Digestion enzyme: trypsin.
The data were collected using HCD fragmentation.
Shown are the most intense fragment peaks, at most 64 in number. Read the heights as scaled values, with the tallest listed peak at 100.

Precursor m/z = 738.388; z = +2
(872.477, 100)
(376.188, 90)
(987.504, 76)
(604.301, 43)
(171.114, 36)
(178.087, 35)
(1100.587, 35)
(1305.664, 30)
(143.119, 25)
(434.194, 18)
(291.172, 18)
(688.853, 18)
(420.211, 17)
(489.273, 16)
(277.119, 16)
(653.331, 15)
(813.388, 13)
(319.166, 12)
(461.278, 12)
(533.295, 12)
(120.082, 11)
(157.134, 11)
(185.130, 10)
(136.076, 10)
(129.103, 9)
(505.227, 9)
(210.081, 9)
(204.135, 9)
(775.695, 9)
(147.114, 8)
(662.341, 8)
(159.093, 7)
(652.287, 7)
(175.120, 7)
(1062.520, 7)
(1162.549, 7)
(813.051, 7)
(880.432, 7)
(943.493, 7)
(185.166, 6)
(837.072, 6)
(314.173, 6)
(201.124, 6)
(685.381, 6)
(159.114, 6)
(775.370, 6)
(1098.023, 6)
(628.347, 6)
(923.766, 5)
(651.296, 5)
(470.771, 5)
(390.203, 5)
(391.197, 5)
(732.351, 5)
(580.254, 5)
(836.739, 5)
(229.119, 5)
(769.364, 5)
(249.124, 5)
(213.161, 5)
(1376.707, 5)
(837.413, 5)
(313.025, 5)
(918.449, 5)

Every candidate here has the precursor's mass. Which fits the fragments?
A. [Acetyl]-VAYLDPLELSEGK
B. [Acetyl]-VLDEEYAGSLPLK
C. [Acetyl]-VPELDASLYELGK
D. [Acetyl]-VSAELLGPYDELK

Best fit: A

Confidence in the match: confident, 99%
Identified fragments: {"y1-H2O": 129.103, "Y immonium": 136.076, "y1": 147.114, "a2": 185.130, "internal LS": 201.124, "y2": 204.135, "internal LD": 229.119, "b3": 376.188, "y4": 420.211, "a4": 461.278, "b4": 489.273, "y5": 533.295, "b5": 604.301, "y6": 662.341, "y8": 872.477, "y9": 987.504, "y10": 1100.587}